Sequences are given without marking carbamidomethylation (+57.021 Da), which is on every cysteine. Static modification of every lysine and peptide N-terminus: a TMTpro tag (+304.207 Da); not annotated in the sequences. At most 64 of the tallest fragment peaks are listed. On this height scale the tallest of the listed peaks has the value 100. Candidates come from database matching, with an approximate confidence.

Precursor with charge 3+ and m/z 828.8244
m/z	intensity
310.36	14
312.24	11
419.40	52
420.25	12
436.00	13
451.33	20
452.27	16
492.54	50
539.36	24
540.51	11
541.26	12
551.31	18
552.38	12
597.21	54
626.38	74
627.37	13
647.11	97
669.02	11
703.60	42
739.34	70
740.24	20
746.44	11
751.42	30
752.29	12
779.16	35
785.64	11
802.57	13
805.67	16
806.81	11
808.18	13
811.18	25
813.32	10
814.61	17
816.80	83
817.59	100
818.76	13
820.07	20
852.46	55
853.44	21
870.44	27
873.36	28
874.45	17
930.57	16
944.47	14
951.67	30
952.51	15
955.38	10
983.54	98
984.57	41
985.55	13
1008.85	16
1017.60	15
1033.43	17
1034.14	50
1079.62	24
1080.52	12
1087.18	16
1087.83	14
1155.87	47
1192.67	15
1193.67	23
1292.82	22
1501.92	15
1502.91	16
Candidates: {"NPPEQLPIVLQVLLSQVHR": "99%"}
Modified residues: only the fixed ones
Cleavages seen: 13 of 18
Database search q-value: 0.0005
Protein: Regulatory-associated protein of mTOR (RPTOR, Q8N122)
Organism: Homo sapiens
Observed mass: 2483.451 Da
Peaks accounted for: 312.24: y2+ +HR, 539.36: y4+ +QV, 626.38: y5+ +S, 739.34: y6+ +L, 852.46: y7+ +L, 951.67: y8+ +V, 1079.62: y9+ +Q, 1192.67: y10+ +L, 597.21: y10++, 1501.92: y13+ +PIV, 751.42: y13++, 1033.43: y18++, 419.40: b1+ +N, 870.44: b5+, 983.54: b6+ +L, 492.54: b6++, 1193.67: b8+ +PI, 1292.82: b9+ +V, 647.11: b9++, 703.60: b10++ +L, 816.80: b12++ +QV, 1087.18: b17++, 1155.87: b18++ +H, 808.18: y14++ or b12-H2O++, 420.25: b1+ iso1, 627.37: y5+ iso1, 740.24: y6+ iso1, 952.51: y8+ iso1, 984.57: b6+ iso1, 1502.91: y13+ iso1

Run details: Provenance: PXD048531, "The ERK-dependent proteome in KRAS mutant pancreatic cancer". Material from Homo sapiens was analysed. Sample details: material: cultured cells; health: pancreatic ductal adenocarcinoma (KRAS mutant); extract: total peptides (global proteome); multiplexed conditions: SCH772984 1 uM vs vehicle (DMSO), 1 h and 24 h; fraction: 15. Digestion was done with trypsin. Mass spectrometer: Orbitrap Fusion Lumos. Fragmentation method: CID. MS2 resolution: low (0.5 m/z tolerance).